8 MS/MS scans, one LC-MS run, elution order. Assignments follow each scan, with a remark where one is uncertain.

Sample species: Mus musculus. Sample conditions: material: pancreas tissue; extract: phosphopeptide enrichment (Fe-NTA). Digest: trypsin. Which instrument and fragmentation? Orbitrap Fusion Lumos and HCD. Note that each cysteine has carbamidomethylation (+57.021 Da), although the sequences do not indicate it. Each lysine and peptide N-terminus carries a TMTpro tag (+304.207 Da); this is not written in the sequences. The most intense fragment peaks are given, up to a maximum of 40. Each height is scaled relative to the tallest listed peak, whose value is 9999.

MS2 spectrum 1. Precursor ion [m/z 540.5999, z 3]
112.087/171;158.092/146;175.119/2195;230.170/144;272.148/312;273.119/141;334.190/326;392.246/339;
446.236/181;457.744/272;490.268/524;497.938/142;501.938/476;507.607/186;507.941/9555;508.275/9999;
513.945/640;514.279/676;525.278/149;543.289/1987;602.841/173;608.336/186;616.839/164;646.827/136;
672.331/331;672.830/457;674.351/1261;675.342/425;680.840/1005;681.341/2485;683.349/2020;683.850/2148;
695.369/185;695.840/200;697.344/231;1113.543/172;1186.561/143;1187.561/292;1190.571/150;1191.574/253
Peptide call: SFS[+79.9663]SQRPGVDR (confidence 90%); alternatively S[+79.9663]FSSQRPGVDR (confidence 5%)
PTMs: phosphorylation on S3
Calculated mass: 1618.7789 Da
Protein's organism: Mus musculus
Assigned peaks for the leading candidate: 175.119 y1 | 446.236 y4 | 543.289 y5 | 272.148 y5^2 | 457.744 y8^2 | 392.246 b1 | 158.092 y1-NH3 | 273.119 y2-NH3 | 525.278 y5-H2O | 608.336 b3-H3PO4 | 695.369 b4-H3PO4 | 490.268 b6-H3PO4^2 | 616.839 b9-H3PO4^2 | 674.351 b10-H3PO4^2 | 507.941 prec-H3PO4^3 | 112.087 imm. R-NH3 | 508.275 prec-H3PO4^3 M+1

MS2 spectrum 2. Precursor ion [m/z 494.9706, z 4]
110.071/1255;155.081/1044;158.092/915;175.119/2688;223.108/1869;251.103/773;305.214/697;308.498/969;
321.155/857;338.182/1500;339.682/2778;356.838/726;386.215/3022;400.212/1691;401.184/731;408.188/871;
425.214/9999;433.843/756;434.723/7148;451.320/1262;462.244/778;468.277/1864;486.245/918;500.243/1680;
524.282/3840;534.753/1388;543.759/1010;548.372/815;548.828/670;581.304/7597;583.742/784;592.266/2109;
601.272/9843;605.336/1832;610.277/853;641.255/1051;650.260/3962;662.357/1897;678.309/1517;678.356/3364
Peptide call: YHGHS[+79.9663]MSDPGVSYR (confidence 98%)
PTMs: phosphorylation on S5
Calculated mass: 1975.8573 Da
Protein's organism: Mus musculus
Assigned peaks: 175.119 y1 | 338.182 y2 | 425.214 y3 | 524.282 y4 | 581.304 y5 | 678.356 y6 | 339.682 y6^2 | 468.277 b1 | 605.336 b2 | 662.357 b3 | 400.212 b4^2 | 650.260 b8^2 | 433.843 b8^3 | 158.092 y1-NH3 | 321.155 y2-NH3 | 408.188 y3-NH3 | 434.723 b5-H3PO4^2 | 500.243 b6-H3PO4^2 | 543.759 b7-H3PO4^2 | 583.742 b7-H2O^2 | 601.272 b8-H3PO4^2 | 641.255 b8-H2O^2 | 678.309 b10-H3PO4^2 | 155.081 internal-PG | 223.108 internal-SY-CO | 251.103 internal-SY | 110.071 imm. H | 305.214 tag ion

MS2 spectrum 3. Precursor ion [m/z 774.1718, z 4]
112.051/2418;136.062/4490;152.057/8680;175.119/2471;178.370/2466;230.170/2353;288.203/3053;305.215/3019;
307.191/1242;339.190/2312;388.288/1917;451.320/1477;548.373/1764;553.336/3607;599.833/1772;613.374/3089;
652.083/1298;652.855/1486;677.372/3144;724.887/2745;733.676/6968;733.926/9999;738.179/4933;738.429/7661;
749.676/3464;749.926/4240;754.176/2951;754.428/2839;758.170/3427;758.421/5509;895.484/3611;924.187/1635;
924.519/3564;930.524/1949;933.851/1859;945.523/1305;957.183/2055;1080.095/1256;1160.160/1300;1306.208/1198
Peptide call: RM[+15.9949]S[+79.9663]PKPELTEDQKQEIR (confidence 90%)
PTMs: oxidation on M2 and phosphorylation on S3
Calculated mass: 3092.6511 Da
Protein's organism: Mus musculus
Assigned peaks: 175.119 y1 | 288.203 y2 | 553.336 y6^2 | 895.484 y12^2 | 1160.160 y14^2 | 652.855 b5^2 | 677.372 b3-H3PO4 | 339.190 b3-H3PO4^2 | 749.676 prec-H3PO4^4 | 758.170 prec-CH4SO^4 | 305.215 tag ion | 749.926 prec-H3PO4^4 M+1 | 758.421 prec-CH4SO^4 M+1

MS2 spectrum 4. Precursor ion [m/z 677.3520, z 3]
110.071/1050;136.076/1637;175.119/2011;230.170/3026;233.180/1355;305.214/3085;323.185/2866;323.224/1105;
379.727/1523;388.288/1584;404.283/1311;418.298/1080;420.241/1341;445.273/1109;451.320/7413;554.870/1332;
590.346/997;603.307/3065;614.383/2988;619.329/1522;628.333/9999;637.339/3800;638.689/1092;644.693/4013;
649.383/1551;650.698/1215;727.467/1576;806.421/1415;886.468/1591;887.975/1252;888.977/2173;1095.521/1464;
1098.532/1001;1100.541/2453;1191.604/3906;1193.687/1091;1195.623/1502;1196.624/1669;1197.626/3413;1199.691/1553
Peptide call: RDS[+79.9663]LTGSSDLYK (confidence 85%)
PTMs: phosphorylation on S3
Calculated mass: 2029.0378 Da
Protein's organism: Mus musculus
Assigned peaks: 451.320 y1 | 614.383 y2 | 727.467 y3 | 323.185 b3-H3PO4^2 | 379.727 b4-H3PO4^2 | 603.307 b9-H3PO4^2 | 644.693 prec-H3PO4^3 | 136.076 imm. Y | 305.214 tag ion

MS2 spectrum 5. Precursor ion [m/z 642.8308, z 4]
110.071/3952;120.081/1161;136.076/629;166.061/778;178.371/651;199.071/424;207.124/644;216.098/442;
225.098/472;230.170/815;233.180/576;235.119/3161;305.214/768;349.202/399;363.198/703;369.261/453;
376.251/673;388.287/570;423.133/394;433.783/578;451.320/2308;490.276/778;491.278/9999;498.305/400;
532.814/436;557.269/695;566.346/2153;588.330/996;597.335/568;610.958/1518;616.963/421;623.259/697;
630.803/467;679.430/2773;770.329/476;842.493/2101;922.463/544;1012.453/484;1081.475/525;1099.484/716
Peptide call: ADPHLCDFLESHYLDK (confidence 99%)
PTMs: only the fixed ones
Calculated mass: 2567.2976 Da
Assigned peaks: 451.320 y1 | 566.346 y2 | 679.430 y3 | 842.493 y4 | 490.276 y5^2 | 922.463 y12^2 | 376.251 b1 | 491.278 b2 | 588.330 b3 | 363.198 b4^2 | 557.269 b7^2 | 630.803 b8^2 | 207.124 internal-PH-CO | 225.098 internal-SH | 235.119 internal-PH | 423.133 internal-CDF | 623.259 internal-PHLCD | 770.329 internal-PHLCDF | 110.071 imm. H | 120.081 imm. F | 136.076 imm. Y | 305.214 tag ion

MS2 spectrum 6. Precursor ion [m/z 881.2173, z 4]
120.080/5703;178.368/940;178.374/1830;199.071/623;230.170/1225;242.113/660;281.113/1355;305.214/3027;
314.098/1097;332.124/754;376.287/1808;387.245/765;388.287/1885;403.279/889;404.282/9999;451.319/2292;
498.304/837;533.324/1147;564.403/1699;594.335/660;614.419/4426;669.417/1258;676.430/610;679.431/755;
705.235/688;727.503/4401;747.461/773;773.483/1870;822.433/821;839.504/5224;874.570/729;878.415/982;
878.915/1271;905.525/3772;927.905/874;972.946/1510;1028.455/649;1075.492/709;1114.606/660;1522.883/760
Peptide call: VPLLFS[+79.9663]DEEDSEVPSGVKPEDLK (confidence 80%); alternatively VPLLFSDEEDS[+79.9663]EVPSGVKPEDLK (confidence 15%)
Protein's organism: Mus musculus
Assigned peaks for the leading candidate: 451.319 y1 | 564.403 y2 | 679.431 y3 | 905.525 y5 | 669.417 y6^2 | 747.461 y8^2 | 839.504 y10^2 | 404.282 b1 | 614.419 b3 | 727.503 b4 | 874.570 b5 | 376.287 a1 | 242.113 internal-PSG | 676.430 internal-SGVK | 773.483 internal-PSGVK | 120.080 imm. F | 305.214 tag ion

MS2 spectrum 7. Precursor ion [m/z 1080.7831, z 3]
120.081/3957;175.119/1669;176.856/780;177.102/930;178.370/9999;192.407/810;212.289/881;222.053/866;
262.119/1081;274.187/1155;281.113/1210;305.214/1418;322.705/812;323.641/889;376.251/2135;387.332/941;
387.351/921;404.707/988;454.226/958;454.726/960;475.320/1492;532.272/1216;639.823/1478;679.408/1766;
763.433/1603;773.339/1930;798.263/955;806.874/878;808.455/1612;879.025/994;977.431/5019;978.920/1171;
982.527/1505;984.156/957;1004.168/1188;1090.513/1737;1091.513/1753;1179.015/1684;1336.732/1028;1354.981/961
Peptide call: AVFGES[+79.9663]GGGGGSGEDEQFLGFGS[+79.9663]DEEVR (confidence 80%); alternatively AVFGESGGGGGS[+79.9663]GEDEQFLGFGS[+79.9663]DEEVR (confidence 10%)
Protein's organism: Mus musculus
Assigned peaks for the leading candidate: 175.119 y1 | 274.187 y2 | 532.272 y4 | 376.251 b1 | 475.320 b2 | 679.408 b4 | 808.455 b5 | 773.339 y7-H3PO4 | 977.431 y9-H3PO4 | 1090.513 y10-H3PO4 | 262.119 internal-GFG | 120.081 imm. F | 305.214 tag ion | 1091.513 y10-H3PO4 M+1

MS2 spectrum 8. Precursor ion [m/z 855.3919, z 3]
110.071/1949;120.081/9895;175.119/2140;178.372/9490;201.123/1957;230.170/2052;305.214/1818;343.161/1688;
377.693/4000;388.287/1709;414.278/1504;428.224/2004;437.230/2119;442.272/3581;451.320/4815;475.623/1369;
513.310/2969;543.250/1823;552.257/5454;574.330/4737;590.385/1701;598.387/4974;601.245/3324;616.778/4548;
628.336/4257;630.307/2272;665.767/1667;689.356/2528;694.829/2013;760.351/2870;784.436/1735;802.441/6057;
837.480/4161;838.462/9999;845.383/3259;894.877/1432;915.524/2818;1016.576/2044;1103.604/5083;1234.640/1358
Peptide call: HADGS[+79.9663]FSDEMSTILDNLATR (confidence 95%)
PTMs: phosphorylation on S5
Calculated mass: 2563.1586 Da
Protein's organism: Mus musculus
Assigned peaks: 175.119 y1 | 574.330 y5 | 689.356 y6 | 802.441 y7 | 915.524 y8 | 1016.576 y9 | 1103.604 y10 | 1234.640 y11 | 442.272 b1 | 513.310 b2 | 628.336 b3 | 601.245 b8^2 | 665.767 b9^2 | 784.436 y7-H2O | 377.693 b5-H3PO4^2 | 552.257 b8-H3PO4^2 | 616.778 b9-H3PO4^2 | 414.278 a1 | 343.161 internal-LDN | 110.071 imm. H | 120.081 imm. F | 305.214 tag ion